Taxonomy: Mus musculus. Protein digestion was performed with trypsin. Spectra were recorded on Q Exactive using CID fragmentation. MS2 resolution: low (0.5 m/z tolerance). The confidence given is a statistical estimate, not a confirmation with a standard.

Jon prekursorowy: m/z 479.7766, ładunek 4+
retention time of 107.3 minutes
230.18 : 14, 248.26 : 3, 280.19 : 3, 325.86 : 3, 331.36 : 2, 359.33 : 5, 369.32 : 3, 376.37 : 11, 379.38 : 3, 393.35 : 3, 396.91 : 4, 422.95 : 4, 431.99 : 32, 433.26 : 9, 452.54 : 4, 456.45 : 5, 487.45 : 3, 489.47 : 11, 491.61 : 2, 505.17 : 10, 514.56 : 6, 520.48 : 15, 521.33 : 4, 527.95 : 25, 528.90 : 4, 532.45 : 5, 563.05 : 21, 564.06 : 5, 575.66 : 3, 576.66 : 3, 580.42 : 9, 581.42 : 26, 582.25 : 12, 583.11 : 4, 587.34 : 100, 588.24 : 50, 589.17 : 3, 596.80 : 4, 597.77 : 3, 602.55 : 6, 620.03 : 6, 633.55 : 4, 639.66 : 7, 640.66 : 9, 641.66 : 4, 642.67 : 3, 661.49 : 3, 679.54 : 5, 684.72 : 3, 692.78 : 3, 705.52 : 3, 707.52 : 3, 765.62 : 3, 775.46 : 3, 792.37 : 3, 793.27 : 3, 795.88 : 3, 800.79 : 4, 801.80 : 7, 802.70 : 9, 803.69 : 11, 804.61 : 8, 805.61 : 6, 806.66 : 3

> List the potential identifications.
(tmt)-YRENFDK(tmt)EK(tmt) (99%)

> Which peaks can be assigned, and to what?
376.37 [y1 +K(tmt)], 505.17 [y2 +E], 431.99 [y3++ +K(tmt)], 489.47 [y4++ +D], 563.05 [y5++ +F], 393.35 [b1 +(tmt)-Y], 792.37 [b4 +REN], 527.95 [b6++ +FD]

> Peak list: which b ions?
b1, b4 and b6.

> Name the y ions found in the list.
y1, y2, y3, y4 and y5.

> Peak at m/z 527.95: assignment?
m/z 527.95: b6++, the first 6 residues (YRENFD), charge 2+.